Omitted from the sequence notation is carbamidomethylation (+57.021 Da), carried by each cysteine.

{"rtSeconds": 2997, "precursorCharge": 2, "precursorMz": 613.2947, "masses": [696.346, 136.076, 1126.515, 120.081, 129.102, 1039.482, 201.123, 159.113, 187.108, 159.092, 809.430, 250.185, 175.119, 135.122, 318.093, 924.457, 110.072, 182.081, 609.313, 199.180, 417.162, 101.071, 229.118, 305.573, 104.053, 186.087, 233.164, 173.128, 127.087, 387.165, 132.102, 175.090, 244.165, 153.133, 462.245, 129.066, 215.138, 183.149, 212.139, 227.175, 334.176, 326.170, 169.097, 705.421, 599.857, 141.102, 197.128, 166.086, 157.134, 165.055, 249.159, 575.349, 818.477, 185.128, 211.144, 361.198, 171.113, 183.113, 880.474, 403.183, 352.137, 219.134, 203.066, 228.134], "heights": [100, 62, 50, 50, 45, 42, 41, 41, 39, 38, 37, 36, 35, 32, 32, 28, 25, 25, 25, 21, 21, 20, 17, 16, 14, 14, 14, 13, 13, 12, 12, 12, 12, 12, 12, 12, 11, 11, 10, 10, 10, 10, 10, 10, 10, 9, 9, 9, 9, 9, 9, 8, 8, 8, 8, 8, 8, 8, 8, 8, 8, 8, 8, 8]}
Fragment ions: [(696.346, "y5"), (1126.515, "y9"), (120.081, "Imm-F"), (1039.482, "y8"), (201.123, "internal IS"), (159.113, "a2"), (187.108, "b2"), (159.092, "Imm-W"), (809.430, "y6"), (175.119, "y1"), (318.093, "internal SDD"), (924.457, "y7"), (609.313, "y4"), (417.162, "b4"), (229.118, "internal DI"), (173.128, "internal IS-CO"), (462.245, "y3"), (169.097, "b2-H2O"), (361.198, "y2"), (183.113, "internal IS-H2O"), (203.066, "internal SD")]
Sequence: VSDDISFTWR
Certainty: secure, 99%
Monoisotopic mass: 1224.5775 Da; Backbone bonds with an ion: 9 of 9; Measured neutral mass: 1224.575 Da; Termini: one end was not made by the enzyme

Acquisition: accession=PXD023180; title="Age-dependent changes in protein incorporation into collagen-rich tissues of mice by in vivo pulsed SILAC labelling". The sample was obtained from Mus musculus. Conditions of this sample: treatment: pulsed SILAC heavy lysine diet. Cleavage enzyme: trypsin. Precursors were fragmented using HCD.